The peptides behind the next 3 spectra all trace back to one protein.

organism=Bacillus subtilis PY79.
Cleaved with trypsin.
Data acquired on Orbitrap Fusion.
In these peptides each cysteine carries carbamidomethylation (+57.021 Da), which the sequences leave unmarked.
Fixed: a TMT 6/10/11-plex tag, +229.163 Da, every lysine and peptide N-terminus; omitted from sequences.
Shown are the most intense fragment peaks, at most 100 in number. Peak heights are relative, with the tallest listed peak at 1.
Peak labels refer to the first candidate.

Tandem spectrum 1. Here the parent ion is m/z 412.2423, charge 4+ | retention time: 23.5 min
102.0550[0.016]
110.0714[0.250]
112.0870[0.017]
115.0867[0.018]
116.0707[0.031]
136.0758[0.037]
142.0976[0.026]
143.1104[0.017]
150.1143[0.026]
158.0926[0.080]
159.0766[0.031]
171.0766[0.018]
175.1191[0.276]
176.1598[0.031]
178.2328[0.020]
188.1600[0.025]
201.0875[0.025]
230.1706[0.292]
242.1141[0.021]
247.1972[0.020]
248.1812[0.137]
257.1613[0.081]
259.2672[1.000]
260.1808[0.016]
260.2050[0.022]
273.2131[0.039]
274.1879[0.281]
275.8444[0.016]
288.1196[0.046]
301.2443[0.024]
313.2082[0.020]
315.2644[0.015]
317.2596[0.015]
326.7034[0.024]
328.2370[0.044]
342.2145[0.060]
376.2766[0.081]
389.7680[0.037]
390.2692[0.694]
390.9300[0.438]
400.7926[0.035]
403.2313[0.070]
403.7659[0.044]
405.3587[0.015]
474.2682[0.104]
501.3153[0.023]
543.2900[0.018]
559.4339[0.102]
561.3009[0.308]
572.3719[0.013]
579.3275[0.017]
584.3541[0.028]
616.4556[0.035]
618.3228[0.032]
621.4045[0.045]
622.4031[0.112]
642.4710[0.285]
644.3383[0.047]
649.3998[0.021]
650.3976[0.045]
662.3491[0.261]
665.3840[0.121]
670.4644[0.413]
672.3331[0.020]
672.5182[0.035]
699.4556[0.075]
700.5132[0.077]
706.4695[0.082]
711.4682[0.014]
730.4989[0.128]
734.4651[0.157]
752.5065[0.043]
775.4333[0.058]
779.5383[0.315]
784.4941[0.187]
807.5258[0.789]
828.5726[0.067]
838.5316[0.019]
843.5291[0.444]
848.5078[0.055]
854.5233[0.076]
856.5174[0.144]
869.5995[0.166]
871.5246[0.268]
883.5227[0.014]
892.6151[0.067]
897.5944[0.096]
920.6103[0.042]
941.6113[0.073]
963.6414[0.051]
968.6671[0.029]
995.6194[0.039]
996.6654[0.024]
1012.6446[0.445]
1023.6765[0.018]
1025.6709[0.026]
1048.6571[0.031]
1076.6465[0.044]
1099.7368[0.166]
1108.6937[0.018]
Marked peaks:
m/z 175.1191: y1
m/z 274.1879: y2
m/z 403.2313: y3
m/z 474.2682: y4
m/z 561.3009: y5
m/z 662.3491: y6
m/z 775.4333: y7
m/z 734.4651: b2
m/z 871.5246: b3
m/z 158.0926: y1-17
m/z 257.1613: y2-17
m/z 543.2900: y5-18
m/z 644.3383: y6-18
m/z 670.4644: b2-64
m/z 807.5258: b3-64
m/z 920.6103: b4-64
m/z 1108.6937: b6-64
m/z 706.4695: a2
m/z 843.5291: a3
m/z 288.1196: int(SAE)
m/z 102.0550: E immonium
m/z 110.0714: H immonium
m/z 112.0870: R-17 immonium
m/z 230.1706: intact tag
Ranked matches:
  M(ox)KHLTSAEVR - 99%

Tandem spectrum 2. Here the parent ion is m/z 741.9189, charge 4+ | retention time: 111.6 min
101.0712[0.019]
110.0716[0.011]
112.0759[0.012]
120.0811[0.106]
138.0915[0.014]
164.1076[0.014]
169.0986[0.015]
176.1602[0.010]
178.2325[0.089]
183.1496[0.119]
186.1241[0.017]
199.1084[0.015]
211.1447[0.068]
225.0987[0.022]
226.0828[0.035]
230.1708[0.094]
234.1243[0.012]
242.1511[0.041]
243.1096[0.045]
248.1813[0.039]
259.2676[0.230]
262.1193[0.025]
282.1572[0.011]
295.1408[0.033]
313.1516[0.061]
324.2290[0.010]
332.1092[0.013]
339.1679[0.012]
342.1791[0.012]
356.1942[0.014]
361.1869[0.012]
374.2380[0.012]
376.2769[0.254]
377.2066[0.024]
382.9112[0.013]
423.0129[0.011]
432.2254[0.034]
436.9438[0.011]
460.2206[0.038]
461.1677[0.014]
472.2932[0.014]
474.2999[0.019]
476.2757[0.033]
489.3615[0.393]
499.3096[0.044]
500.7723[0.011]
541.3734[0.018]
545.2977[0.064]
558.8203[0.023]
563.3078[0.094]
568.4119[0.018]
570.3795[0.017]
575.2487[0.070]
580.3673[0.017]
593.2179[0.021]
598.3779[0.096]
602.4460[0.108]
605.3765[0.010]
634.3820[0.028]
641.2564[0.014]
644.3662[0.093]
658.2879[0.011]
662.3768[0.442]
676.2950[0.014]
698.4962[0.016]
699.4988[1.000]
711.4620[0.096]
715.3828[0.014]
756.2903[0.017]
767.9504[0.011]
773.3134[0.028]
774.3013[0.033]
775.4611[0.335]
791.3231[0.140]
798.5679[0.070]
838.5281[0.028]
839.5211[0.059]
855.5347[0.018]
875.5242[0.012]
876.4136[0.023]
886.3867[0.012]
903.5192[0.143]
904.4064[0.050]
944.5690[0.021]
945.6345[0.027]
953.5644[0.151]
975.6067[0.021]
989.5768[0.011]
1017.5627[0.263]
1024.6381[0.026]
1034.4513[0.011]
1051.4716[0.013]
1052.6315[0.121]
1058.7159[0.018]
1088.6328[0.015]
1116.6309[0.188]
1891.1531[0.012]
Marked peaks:
m/z 376.2769: y1
m/z 489.3615: y2
m/z 602.4460: y3
m/z 699.4988: y4
m/z 798.5679: y5
m/z 945.6345: y6
m/z 1058.7159: y7
m/z 377.2066: b1
m/z 476.2757: b2
m/z 563.3078: b3
m/z 662.3768: b4
m/z 775.4611: b5
m/z 903.5192: b6
m/z 1017.5627: b7
m/z 1116.6309: b8
m/z 499.3096: b3-64
m/z 545.2977: b3-18
m/z 598.3779: b4-64
m/z 644.3662: b4-18
m/z 711.4620: b5-64
m/z 839.5211: b6-64
m/z 953.5644: b7-64
m/z 1052.6315: b8-64
m/z 634.3820: a4
m/z 875.5242: a6
m/z 1088.6328: a8
m/z 183.1496: int(PI-28)
m/z 199.1084: int(PT)
m/z 211.1447: int(PI)
m/z 234.1243: int(NF-28)
m/z 242.1511: int(IQ)
m/z 243.1096: int(QN)
m/z 262.1193: int(NF)
m/z 295.1408: int(PTN-18)
m/z 313.1516: int(PTN)
m/z 324.2290: int(PII)
m/z 332.1092: int(DTD)
m/z 342.1791: int(QNV)
m/z 356.1942: int(IQN)
m/z 460.2206: int(PTNF)
m/z 575.2487: int(PTNFD)
m/z 676.2950: int(PTNFDT)
m/z 101.0712: Q immonium
m/z 120.0811: F immonium
m/z 230.1708: intact tag
Ranked matches:
  M(ox)VSVIQNVPTNFDTDLFVPIIK - 99%

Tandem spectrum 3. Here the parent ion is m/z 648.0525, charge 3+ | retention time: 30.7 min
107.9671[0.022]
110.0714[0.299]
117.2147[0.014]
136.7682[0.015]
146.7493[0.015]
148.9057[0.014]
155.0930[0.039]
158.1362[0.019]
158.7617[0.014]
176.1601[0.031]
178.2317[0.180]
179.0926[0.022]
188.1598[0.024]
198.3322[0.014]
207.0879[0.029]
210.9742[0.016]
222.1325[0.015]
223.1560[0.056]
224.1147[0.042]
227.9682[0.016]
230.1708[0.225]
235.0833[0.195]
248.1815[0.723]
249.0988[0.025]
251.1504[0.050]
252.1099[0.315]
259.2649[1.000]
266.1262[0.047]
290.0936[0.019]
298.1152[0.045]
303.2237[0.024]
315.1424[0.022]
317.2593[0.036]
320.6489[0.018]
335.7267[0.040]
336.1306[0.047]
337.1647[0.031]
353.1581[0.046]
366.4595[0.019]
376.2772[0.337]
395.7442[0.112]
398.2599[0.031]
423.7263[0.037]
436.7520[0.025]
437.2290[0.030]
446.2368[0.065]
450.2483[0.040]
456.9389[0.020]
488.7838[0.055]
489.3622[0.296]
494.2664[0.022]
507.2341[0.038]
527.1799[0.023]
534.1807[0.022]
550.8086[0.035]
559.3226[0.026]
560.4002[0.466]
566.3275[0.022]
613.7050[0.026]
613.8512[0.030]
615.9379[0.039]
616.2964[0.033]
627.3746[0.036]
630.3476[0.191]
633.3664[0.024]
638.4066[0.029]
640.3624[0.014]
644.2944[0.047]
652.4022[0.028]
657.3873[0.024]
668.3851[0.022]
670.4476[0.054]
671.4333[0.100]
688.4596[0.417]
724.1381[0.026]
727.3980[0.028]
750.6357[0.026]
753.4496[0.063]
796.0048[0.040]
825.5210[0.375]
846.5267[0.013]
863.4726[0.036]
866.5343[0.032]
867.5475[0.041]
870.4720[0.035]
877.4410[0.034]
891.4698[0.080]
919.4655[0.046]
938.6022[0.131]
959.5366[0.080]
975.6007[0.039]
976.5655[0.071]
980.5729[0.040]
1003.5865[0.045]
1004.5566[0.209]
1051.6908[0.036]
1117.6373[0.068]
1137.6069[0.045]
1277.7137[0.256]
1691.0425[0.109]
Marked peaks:
m/z 376.2772: y1
m/z 489.3622: y2
m/z 560.4002: y3
m/z 688.4596: y4
m/z 825.5210: y5
m/z 938.6022: y6
m/z 1051.6908: y7
m/z 891.4698: b6
m/z 446.2368: b6^2+
m/z 1004.5566: b7
m/z 1117.6373: b8
m/z 559.3226: b8^2+
m/z 727.3980: b11^2+
m/z 670.4476: y4-18
m/z 671.4333: y4-17
m/z 437.2290: b6-18^2+
m/z 494.2664: b7-17^2+
m/z 550.8086: b8-17^2+
m/z 863.4726: a6
m/z 337.1647: int(HQA)
m/z 450.2483: int(LHQA)
m/z 110.0714: H immonium
m/z 230.1708: intact tag
Ranked matches:
  NHTATHLLHQALK - 99%

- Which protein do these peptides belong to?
  Alanine--tRNA ligase (alaS, O34526).

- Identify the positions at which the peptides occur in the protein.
  MKHLTSAEVR (1-10), MVSVIQNVPTNFDTDLFVPIIK (234-255), NHTATHLLHQALK (565-577).

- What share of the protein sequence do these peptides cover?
  Residues covered: 45; residues in the protein: 878; coverage: 5%.